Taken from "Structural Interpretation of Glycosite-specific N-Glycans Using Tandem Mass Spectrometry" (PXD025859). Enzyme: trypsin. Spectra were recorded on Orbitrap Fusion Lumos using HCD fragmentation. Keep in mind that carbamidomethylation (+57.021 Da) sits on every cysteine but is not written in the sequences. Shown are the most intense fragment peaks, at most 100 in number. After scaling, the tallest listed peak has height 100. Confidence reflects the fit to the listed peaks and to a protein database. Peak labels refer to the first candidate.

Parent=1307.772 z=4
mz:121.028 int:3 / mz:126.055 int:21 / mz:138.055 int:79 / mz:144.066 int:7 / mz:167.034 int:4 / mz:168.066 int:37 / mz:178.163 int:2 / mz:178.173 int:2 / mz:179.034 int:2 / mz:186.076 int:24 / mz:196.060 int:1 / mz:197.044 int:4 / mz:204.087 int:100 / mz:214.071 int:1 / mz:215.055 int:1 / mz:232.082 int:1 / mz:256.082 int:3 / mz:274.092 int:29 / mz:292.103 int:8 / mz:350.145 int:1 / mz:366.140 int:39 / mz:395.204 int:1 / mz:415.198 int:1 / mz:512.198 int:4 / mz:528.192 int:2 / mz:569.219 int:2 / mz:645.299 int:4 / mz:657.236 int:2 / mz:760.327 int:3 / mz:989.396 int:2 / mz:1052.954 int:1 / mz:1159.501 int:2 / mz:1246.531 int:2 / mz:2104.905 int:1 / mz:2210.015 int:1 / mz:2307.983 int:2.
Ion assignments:
- y3, 395.204
- y5, 645.299
- y6, 760.327
- y8, 989.396
- y10, 1159.501
- y11, 1246.531
- b3, 415.198
- HexNAc fragment, 138.055
- HexNAc fragment, 144.066
- HexNAc-2H2O, 168.066
- HexNAc-H2O, 186.076
- HexNAc, 204.087
- NeuAc-H2O, 274.092
- NeuAc, 292.103
- HexHexNAc, 366.140
- HexHexNAcFuc, 512.198
- Hex2HexNAc, 528.192
- HexHexNAcNeuAc, 657.236
- Y0^2+, 1052.954
- Y0, 2104.905
- Y1, 2307.983
Peptide: LDWLGNCSGLNDDSYGYR, glycosylated (about 3123 Da of glycan, composition uncertain) [very likely]
Observed mass: 5227.059 Da